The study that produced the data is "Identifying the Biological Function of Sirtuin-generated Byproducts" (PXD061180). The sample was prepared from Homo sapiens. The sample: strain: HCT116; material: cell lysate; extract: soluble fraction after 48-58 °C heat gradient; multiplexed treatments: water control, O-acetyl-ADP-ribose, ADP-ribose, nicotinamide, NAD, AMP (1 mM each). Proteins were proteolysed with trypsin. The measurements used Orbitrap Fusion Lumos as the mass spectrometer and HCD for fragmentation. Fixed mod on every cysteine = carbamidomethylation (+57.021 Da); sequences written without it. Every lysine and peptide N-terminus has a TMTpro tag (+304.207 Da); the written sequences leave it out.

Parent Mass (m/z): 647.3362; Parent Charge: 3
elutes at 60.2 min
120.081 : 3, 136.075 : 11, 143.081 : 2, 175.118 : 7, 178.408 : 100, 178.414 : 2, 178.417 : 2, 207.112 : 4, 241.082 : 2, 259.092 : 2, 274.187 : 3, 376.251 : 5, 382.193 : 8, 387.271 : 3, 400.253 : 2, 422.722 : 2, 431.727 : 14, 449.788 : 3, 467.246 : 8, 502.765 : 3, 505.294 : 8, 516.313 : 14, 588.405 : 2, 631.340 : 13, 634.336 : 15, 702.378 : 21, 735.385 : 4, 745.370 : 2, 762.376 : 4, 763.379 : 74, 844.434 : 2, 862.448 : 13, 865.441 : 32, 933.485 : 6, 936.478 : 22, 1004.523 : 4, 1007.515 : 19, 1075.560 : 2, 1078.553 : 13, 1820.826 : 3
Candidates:
1) AEEEVAAAYADELVR (near certain, 99%)
Chemical formula: C78[13C]7H135N19[15N]2O30
Calculated monoisotopic mass: 1938.9859 Da
Precursor error: +0.4 ppm
Share of listed intensity explained: 65%
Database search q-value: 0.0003
Source protein: E3 ubiquitin-protein ligase RNF216 (RNF216, Q9NWF9)
Residues: 590-604
Measured neutral mass: 1938.987 Da
Residues the ladder does not order: none
Fragment annotation:
immonium Y: 136.075
int(AA): 143.081
y1: 175.118
int(EE-H2O): 241.082
int(EE): 259.092
y2: 274.187
b1: 376.251
y3: 387.271
b2: 505.294
y4: 516.313
y5: 631.340
b3: 634.336
y6: 702.378
a4: 735.385
b4-H2O: 745.370
b4: 763.379
b5-H2O: 844.434
b5: 862.448
y7: 865.441
b6: 933.485
y8: 936.478
b7: 1004.523
y9: 1007.515
b8: 1075.560
y10: 1078.553